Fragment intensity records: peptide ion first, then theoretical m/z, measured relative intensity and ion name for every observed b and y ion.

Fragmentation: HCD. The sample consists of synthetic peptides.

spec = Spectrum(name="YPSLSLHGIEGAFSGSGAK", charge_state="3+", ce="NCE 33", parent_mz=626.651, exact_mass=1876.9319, data={147.113: (0.290, "y(1)+"), 181.605: (0.229, "y(4)++"), 218.150: (0.129, "y(2)+"), 261.123: (0.296, "b(2)+"), 275.171: (0.131, "y(3)+"), 327.166: (0.039, "y(7)++"), 348.155: (0.063, "b(3)+"), 362.203: (0.148, "y(4)+"), 399.711: (0.073, "b(7)++"), 419.225: (0.274, "y(5)+"), 428.222: (0.228, "b(8)++"), 506.257: (0.482, "y(6)+"), 609.299: (0.624, "y(13)++"), 653.325: (0.380, "y(7)+"), 665.841: (0.084, "y(14)++"), 709.357: (0.241, "y(15)++"), 724.362: (0.172, "y(8)+"), 765.899: (0.257, "y(16)++"), 781.384: (0.813, "y(9)+"), 798.414: (0.047, "b(7)+"), 809.415: (0.870, "y(17)++"), 857.942: (0.655, "y(18)++"), 910.427: (0.797, "y(10)+"), 1023.511: (0.244, "y(11)+"), 1080.532: (1.000, "y(12)+"), 1217.591: (0.288, "y(13)+")})

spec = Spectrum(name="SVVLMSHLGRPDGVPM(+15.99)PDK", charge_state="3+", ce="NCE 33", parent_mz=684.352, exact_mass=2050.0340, data={147.113: (0.160, "y(1)+"), 180.100: (0.725, "y(3)++"), 187.108: (1.000, "b(2)+"), 262.140: (0.062, "y(2)+"), 286.176: (0.848, "b(3)+"), 359.193: (0.738, "y(3)+"), 399.260: (0.186, "b(4)+"), 506.228: (0.031, "y(4)+"), 530.301: (0.018, "b(5)+"), 540.803: (0.029, "b(10)++"), 592.790: (0.137, "y(11)++"), 603.281: (0.398, "y(5)+"), 617.333: (0.111, "b(6)+"), 646.843: (0.048, "b(12)++"), 649.332: (0.147, "y(12)++"), 675.353: (0.057, "b(13)++"), 717.862: (0.243, "y(13)++"), 724.888: (0.116, "b(14)++"), 754.392: (0.052, "b(7)+"), 759.371: (0.139, "y(7)+"), 761.378: (0.508, "y(14)++"), 773.414: (0.026, "b(15)++"), 826.898: (0.619, "y(15)++"), 846.932: (0.065, "b(16)++"), 867.476: (0.043, "b(8)+"), 883.440: (0.506, "y(16)++"), 932.974: (0.341, "y(17)++"), 952.971: (0.041, "b(18)++"), 971.450: (0.073, "y(9)+"), 1184.573: (0.101, "y(11)+"), 1297.657: (0.052, "y(12)+"), 1448.768: (0.030, "b(14)+")})

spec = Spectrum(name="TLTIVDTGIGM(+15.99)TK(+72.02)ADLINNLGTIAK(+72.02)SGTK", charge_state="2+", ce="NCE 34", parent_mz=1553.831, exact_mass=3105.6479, data={147.113: (0.095, "y(1)+"), 215.139: (0.524, "b(2)+"), 305.182: (0.237, "y(3)+"), 316.187: (0.405, "b(3)+"), 392.214: (0.733, "y(4)+"), 429.271: (0.199, "b(4)+"), 528.339: (0.135, "b(5)+"), 592.330: (0.506, "y(5)+"), 663.367: (1.000, "y(6)+"), 776.451: (0.271, "y(7)+"), 801.435: (0.089, "b(8)+"), 877.499: (0.204, "y(8)+"), 934.520: (0.651, "y(9)+"), 1047.604: (0.269, "y(10)+"), 1161.647: (0.273, "y(11)+"), 1275.690: (0.646, "y(12)+"), 1388.774: (0.208, "y(13)+"), 1501.858: (0.161, "y(14)+"), 1616.885: (0.158, "y(15)+"), 1888.039: (0.087, "y(17)+")})

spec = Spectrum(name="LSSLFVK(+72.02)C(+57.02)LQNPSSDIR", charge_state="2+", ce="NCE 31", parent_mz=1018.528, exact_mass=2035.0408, data={175.119: (0.374, "y(1)+"), 201.123: (0.137, "b(2)+"), 288.155: (0.125, "b(3)+"), 288.203: (0.481, "y(2)+"), 401.239: (0.117, "b(4)+"), 403.230: (0.089, "y(3)+"), 490.262: (0.123, "y(4)+"), 515.270: (0.005, "y(9)++"), 548.308: (0.162, "b(5)+"), 577.294: (0.093, "y(5)+"), 647.376: (0.112, "b(6)+"), 674.347: (1.000, "y(6)+"), 773.900: (0.069, "b(13)++"), 788.390: (0.491, "y(7)+"), 847.492: (0.070, "b(7)+"), 874.954: (0.010, "y(14)++"), 916.448: (0.376, "y(8)+"), 931.472: (0.038, "b(16)++"), 1029.532: (0.303, "y(9)+"), 1189.563: (0.005, "y(10)+"), 1389.679: (0.006, "y(11)+"), 1546.793: (0.088, "b(13)+")})

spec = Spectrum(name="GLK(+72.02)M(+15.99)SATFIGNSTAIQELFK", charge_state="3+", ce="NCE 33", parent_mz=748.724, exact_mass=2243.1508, data={147.113: (0.300, "y(1)+"), 171.113: (0.168, "b(2)+"), 294.181: (0.553, "y(2)+"), 371.229: (0.736, "b(3)+"), 389.229: (0.029, "y(6)++"), 407.265: (0.327, "y(3)+"), 462.728: (0.045, "b(8)++"), 518.264: (0.232, "b(4)+"), 519.270: (0.090, "b(9)++"), 536.308: (0.434, "y(4)+"), 605.296: (0.126, "b(5)+"), 664.366: (0.632, "y(5)+"), 676.333: (0.164, "b(6)+"), 777.381: (0.302, "b(7)+"), 777.451: (0.810, "y(6)+"), 848.488: (0.993, "y(7)+"), 924.450: (0.311, "b(8)+"), 937.472: (0.062, "y(17)++"), 949.535: (0.799, "y(8)+"), 1036.567: (0.458, "y(9)+"), 1094.555: (0.039, "b(10)+"), 1150.610: (0.323, "y(10)+"), 1207.632: (1.000, "y(11)+"), 1320.716: (0.113, "y(12)+")})

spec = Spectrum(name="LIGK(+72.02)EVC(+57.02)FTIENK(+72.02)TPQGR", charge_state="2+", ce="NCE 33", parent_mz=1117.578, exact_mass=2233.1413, data={175.119: (0.172, "y(1)+"), 227.175: (0.143, "b(2)+"), 232.140: (0.147, "y(2)+"), 284.197: (0.036, "b(3)+"), 360.199: (0.053, "y(3)+"), 457.252: (1.000, "y(4)+"), 484.313: (0.089, "b(4)+"), 558.299: (0.381, "y(5)+"), 613.356: (0.145, "b(5)+"), 712.424: (0.084, "b(6)+"), 758.416: (0.134, "y(6)+"), 872.458: (0.378, "y(7)+"), 1001.501: (0.436, "y(8)+"), 1114.585: (0.351, "y(9)+"), 1215.633: (0.492, "y(10)+"), 1362.701: (0.385, "y(11)+")})

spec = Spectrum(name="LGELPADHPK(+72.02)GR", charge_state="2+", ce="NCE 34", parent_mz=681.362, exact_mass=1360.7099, data={171.113: (0.247, "b(2)+"), 175.119: (0.037, "y(1)+"), 232.140: (0.032, "y(2)+"), 300.155: (0.620, "b(3)+"), 391.201: (0.029, "y(6)++"), 413.239: (0.053, "b(4)+"), 426.720: (0.036, "y(7)++"), 432.257: (0.019, "y(3)+"), 475.246: (0.627, "y(8)++"), 510.292: (0.004, "b(5)+"), 529.309: (0.333, "y(4)+"), 531.788: (0.102, "y(9)++"), 581.329: (0.004, "b(6)+"), 596.309: (0.011, "y(10)++"), 624.820: (0.036, "y(11)++"), 666.368: (0.497, "y(5)+"), 696.356: (0.011, "b(7)+"), 781.395: (0.077, "y(6)+"), 833.415: (0.028, "b(8)+"), 852.432: (0.108, "y(7)+"), 949.485: (1.000, "y(8)+"), 1062.569: (0.045, "y(9)+"), 1130.584: (0.004, "b(10)+"), 1248.633: (0.020, "y(11)+")})

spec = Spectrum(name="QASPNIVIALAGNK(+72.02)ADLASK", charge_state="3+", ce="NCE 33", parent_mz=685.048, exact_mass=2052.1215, data={147.113: (0.155, "y(1)+"), 200.103: (0.091, "b(2)+"), 234.145: (0.208, "y(2)+"), 287.135: (0.064, "b(3)+"), 305.182: (0.227, "y(3)+"), 418.266: (0.236, "y(4)+"), 488.259: (0.042, "y(9)++"), 498.231: (0.182, "b(5)+"), 533.293: (0.263, "y(5)+"), 604.330: (0.386, "y(6)+"), 611.315: (0.522, "b(6)+"), 710.383: (0.699, "b(7)+"), 804.446: (0.165, "y(7)+"), 823.467: (0.107, "b(8)+"), 894.504: (0.288, "b(9)+"), 918.489: (0.173, "y(8)+"), 975.511: (1.000, "y(9)+"), 1046.548: (0.586, "y(10)+"), 1159.632: (0.221, "y(11)+"), 1230.669: (0.162, "y(12)+"), 1343.753: (0.097, "y(13)+")})

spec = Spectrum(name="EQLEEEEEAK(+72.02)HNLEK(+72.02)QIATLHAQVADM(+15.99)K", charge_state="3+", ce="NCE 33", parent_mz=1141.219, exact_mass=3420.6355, data={147.113: (0.459, "y(1)+"), 258.108: (1.000, "b(2)+"), 294.148: (0.610, "y(2)+"), 480.212: (0.241, "y(4)+"), 778.376: (0.408, "y(7)+"), 915.435: (0.531, "y(8)+"), 1200.604: (0.558, "y(11)+"), 1538.661: (0.358, "b(12)+")})